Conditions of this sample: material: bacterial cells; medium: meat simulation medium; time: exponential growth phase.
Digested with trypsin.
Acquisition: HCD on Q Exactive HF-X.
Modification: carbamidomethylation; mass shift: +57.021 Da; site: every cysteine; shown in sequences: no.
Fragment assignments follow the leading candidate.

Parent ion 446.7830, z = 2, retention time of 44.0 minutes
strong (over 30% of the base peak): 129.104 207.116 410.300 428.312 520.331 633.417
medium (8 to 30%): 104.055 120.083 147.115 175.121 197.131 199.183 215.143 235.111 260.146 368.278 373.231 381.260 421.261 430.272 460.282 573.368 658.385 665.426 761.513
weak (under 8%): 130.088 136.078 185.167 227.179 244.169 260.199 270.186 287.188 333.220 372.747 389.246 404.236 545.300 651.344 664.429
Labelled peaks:
175.12: y1
421.26: y3
520.33: y4
633.42: y5
761.51: y6
381.26: y6 2+
260.15: b2
373.23: b3
404.24: y3-NH3
372.75: y6-NH3 2+
104.06: M immonium
120.08: F immonium
First choice: MKLVFVR 99%
Modifications: none
Chemical formula: C42H73N11O8S
Calculated mass: 891.5364 Da
Mass error: +16.8 ppm
Cleavages seen: 5 of 6
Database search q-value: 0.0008
Observed mass: 891.551 Da
Looks chimeric with: SFLDPSVK/2 at m/z 446.75, with y1 147.12, b2 235.11, y3 333.22, y4 430.27, y5 545.30, y6 658.39